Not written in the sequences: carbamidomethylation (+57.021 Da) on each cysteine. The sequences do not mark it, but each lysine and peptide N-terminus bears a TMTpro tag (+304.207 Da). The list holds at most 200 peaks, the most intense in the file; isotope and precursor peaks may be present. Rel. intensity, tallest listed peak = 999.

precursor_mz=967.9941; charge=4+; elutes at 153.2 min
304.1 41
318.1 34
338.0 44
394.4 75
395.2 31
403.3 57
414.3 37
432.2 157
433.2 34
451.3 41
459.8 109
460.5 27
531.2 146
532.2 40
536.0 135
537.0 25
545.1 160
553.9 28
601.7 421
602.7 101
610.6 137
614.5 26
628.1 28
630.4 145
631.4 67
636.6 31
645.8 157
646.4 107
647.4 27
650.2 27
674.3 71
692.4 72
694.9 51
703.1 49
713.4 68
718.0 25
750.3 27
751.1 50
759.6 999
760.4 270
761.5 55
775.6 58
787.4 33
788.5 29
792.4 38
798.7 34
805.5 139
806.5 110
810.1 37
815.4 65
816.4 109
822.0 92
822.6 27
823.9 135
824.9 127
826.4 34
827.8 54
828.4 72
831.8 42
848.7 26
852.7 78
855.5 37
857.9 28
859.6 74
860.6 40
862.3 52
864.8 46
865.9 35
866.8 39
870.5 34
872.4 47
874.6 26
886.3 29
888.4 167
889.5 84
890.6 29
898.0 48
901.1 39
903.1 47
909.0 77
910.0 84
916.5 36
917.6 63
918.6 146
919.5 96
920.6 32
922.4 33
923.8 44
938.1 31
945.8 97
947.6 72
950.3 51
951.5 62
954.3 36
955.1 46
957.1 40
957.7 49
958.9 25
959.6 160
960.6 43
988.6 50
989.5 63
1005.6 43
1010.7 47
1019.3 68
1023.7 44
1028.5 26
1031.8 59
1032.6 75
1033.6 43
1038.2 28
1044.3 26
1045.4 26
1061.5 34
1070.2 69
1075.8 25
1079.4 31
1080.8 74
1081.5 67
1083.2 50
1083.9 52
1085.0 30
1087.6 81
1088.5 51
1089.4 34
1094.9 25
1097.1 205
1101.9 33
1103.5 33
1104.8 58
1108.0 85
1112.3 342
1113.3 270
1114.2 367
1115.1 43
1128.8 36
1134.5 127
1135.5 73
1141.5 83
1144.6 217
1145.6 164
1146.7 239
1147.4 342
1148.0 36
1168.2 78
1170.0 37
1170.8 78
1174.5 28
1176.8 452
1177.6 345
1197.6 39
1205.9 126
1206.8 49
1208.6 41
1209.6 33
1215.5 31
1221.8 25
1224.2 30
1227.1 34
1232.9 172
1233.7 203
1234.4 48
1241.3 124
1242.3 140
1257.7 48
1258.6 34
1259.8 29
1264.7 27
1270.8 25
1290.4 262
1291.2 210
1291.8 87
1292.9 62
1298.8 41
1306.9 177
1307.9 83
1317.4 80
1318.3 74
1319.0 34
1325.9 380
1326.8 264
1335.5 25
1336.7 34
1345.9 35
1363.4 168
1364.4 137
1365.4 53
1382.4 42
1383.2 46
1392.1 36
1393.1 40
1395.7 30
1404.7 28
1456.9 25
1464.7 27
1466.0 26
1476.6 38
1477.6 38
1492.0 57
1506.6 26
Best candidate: ASGATILSTLANLEGEETFEAAMLGQAEEVVQER
How sure: high, 99%
Other candidates: n/a
Modifications: only the fixed ones
Mass error: +2.6 ppm
Cleavages seen: 19 of 33
Protein match: T-complex protein 1 subunit alpha (TCP1, P17987)
Protein's organism: Homo sapiens
Order not fixed by the main ion series: A1-T5, T9-L10, N12-L13, G15-A21, Q32-R34
Annotated peaks: y3 +QER at 432.2, y4 +V at 531.2, y5 +V at 630.4, y6 +E at 759.6, y7 +E at 888.4, y8 +A at 959.6, y9 +Q at 1087.6, y10 +G at 1144.6, y11 +L at 1257.7, y20++ at 1112.3, y21++ +E at 1176.8, y23++ +NL at 1290.4, y24++ +A at 1325.9, b5 at 692.4, b6 +I at 805.5, b7 +L at 918.6, b8 +S at 1005.6, b10++ +TL at 610.6, b21++ at 1205.9, b22++ +A at 1241.3, b23++ +M at 1306.9, b24++ +L at 1363.4, y3 M+1 at 433.2, y4 M+1 at 532.2, y5 M+1 at 631.4, y6 M+1 at 760.4, y7 M+1 at 889.5, b7 M+1 at 919.5, y8 M+1 at 960.6, y9 M+1 at 1088.5, y10 M+1 at 1145.6, y11 M+1 at 1258.6

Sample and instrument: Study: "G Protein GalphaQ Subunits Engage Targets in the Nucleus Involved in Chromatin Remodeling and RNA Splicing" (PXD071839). Taxonomy: Homo sapiens. Sample conditions: strain: HEK293A; material: cells; extract: streptavidin pulldown of biotinylated proteins; multiplexed conditions: Galphaq(Q209L)-TurboID, Galphaq(wild type)-TurboID, TurboID-CaaX control. Proteins were cut into peptides with trypsin. Instrument: Orbitrap Fusion; fragmentation: CID. Expect fragment mass errors of up to 0.5 m/z.